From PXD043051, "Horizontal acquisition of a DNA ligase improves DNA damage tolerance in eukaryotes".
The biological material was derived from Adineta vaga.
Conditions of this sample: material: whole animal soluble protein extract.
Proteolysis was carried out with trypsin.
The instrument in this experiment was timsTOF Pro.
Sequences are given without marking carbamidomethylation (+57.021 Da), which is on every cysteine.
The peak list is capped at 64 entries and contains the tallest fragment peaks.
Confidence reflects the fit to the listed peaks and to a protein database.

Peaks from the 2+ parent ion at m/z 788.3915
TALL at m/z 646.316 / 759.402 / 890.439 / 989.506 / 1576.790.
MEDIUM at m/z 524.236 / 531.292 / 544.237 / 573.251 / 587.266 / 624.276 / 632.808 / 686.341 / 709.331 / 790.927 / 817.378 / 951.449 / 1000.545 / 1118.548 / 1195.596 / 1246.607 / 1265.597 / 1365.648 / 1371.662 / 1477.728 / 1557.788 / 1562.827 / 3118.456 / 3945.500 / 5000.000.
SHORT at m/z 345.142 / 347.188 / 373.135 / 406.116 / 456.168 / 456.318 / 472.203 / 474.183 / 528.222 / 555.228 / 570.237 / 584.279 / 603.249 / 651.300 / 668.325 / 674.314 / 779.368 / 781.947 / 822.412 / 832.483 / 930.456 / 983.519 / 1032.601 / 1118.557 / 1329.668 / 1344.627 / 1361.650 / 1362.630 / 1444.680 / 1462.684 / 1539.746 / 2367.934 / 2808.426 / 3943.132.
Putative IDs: {"LTDQEVMIDNEIR": "firm, 99%"}
Formula: C65H110N18O25S
Mass error: +4.7 ppm
Share of listed intensity explained: 43%
Bond coverage: 9 of 12
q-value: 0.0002
Measured neutral mass: 1574.768 Da
Order taken from the database: N10-R13
Peak assignments: 345.14 int(TDQ), 373.14 int(DQE), 472.20 int(DQEV), 474.18 int(TDQE), 531.29 y4, 570.24 b5-17, 587.27 b5, 646.32 y5, 668.33 b6-18, 686.34 b6, 759.40 y6, 817.38 b7, 890.44 y7, 930.46 b8, 989.51 y8, 1118.55 y9, 1246.61 y10, 1361.65 y11, 1444.68 y12-18, 1462.68 y12